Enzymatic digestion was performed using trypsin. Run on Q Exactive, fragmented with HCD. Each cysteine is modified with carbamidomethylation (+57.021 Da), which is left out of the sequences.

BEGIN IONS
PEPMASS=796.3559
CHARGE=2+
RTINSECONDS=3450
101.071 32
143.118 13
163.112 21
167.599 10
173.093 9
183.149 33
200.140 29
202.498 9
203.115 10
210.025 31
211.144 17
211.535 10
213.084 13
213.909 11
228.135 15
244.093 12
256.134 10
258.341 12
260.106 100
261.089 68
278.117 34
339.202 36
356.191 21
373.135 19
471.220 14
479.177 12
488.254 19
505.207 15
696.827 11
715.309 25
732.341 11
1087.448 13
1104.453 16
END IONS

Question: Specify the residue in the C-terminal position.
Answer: M, that is, methionine.

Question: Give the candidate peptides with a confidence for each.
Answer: NLQDNFQEDPIQM, 99%

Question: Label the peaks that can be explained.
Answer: 101.071 imm Q; 200.140 a2; 228.135 b2; 260.106 y2-H2O; 261.089 y2-NH3; 278.117 y2; 339.202 internal-PIQ; 356.191 b3; 373.135 internal-QED; 471.220 b4; 488.254 y4; 505.207 internal-QDNF; 715.309 b6-NH3; 1104.453 b9

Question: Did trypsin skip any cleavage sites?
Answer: None.

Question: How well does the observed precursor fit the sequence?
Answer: Since the calculated m/z is 796.3565, the error works out to -0.7 ppm.

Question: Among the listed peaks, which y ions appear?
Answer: y2 and y4.